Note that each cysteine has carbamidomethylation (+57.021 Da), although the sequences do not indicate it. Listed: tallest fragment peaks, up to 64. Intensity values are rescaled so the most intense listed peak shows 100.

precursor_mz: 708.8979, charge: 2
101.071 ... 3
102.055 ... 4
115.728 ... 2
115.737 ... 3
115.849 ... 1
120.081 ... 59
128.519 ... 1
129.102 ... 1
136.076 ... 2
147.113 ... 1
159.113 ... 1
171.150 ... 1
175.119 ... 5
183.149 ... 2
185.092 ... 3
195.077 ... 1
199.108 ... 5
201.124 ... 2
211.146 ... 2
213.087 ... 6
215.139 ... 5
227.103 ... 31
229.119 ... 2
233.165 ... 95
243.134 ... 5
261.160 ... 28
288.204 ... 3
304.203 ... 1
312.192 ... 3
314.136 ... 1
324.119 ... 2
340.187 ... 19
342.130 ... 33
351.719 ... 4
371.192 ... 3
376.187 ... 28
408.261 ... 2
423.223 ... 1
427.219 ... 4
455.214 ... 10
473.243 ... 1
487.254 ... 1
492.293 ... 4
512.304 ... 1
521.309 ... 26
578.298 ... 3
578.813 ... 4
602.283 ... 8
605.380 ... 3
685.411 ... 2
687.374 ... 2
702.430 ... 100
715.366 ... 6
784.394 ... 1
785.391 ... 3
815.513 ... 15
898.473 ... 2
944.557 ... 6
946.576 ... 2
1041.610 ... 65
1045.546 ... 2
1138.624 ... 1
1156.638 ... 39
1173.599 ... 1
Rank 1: FIDPEIPIGFLR
How sure: 99%
Alternatives: n/a
Precursor mass error: -0.0 ppm | Bond coverage: 9 of 11 | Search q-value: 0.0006 | Protein match: Importin subunit alpha (WBGene00273191, A0A2A6C585) | Position in protein: 204-215 | Organism: Pristionchus pacificus | Neutral mass: 1415.781 Da | Order taken from the database: F1-I2, G9-F10
Interpreted peaks:
101.071 ... 3 <none>
102.055 ... 4 <imm E>
115.728 ... 2 <none>
115.737 ... 3 <none>
115.849 ... 1 <none>
120.081 ... 59 <imm F>
128.519 ... 1 <none>
129.102 ... 1 <none>
136.076 ... 2 <none>
147.113 ... 1 <none>
159.113 ... 1 <none>
171.150 ... 1 <none>
175.119 ... 5 <y1>
183.149 ... 2 <int(IP-CO)>
185.092 ... 3 <int(DP-CO)>
195.077 ... 1 <none>
199.108 ... 5 <int(PE-CO)>
201.124 ... 2 <int(ID-CO)>
211.146 ... 2 <int(IP)>
213.087 ... 6 <int(DP)>
215.139 ... 5 <int(EI-CO)>
227.103 ... 31 <int(PE)>
229.119 ... 2 <int(ID)>
233.165 ... 95 <a2>
243.134 ... 5 <int(EI)>
261.160 ... 28 <b2>
288.204 ... 3 <y2>
304.203 ... 1 <none>
312.192 ... 3 <none>
314.136 ... 1 <none>
324.119 ... 2 <int(DPE-H2O)>
340.187 ... 19 <int(PEI)>
342.130 ... 33 <int(DPE)>
351.719 ... 4 <y6++>
371.192 ... 3 <none>
376.187 ... 28 <b3>
408.261 ... 2 <y7++>
423.223 ... 1 <none>
427.219 ... 4 <none>
455.214 ... 10 <int(IDPE)>
473.243 ... 1 <b4>
487.254 ... 1 <none>
492.293 ... 4 <y4>
512.304 ... 1 <y9-H2O++>
521.309 ... 26 <y9++>
578.298 ... 3 <none>
578.813 ... 4 <none>
602.283 ... 8 <b5>
605.380 ... 3 <y5>
685.411 ... 2 <none>
687.374 ... 2 <a6>
702.430 ... 100 <y6>
715.366 ... 6 <b6>
784.394 ... 1 <none>
785.391 ... 3 <none>
815.513 ... 15 <y7>
898.473 ... 2 <none>
944.557 ... 6 <y8>
946.576 ... 2 <none>
1041.610 ... 65 <y9>
1045.546 ... 2 <none>
1138.624 ... 1 <y10-H2O>
1156.638 ... 39 <y10>
1173.599 ... 1 <none>

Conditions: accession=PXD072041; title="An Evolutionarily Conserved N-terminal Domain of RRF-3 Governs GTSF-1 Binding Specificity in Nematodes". Organisms in this study: Caenorhabditis briggsae and Pristionchus pacificus. Conditions of this sample: material: whole animals (gravid adults); genotype: wild type; treatment: IgG control (rabbit IgG); time: adult; extract: immunoprecipitation. Proteins were digested with trypsin. Acquisition details: instrument Q Exactive Plus, fragmentation HCD.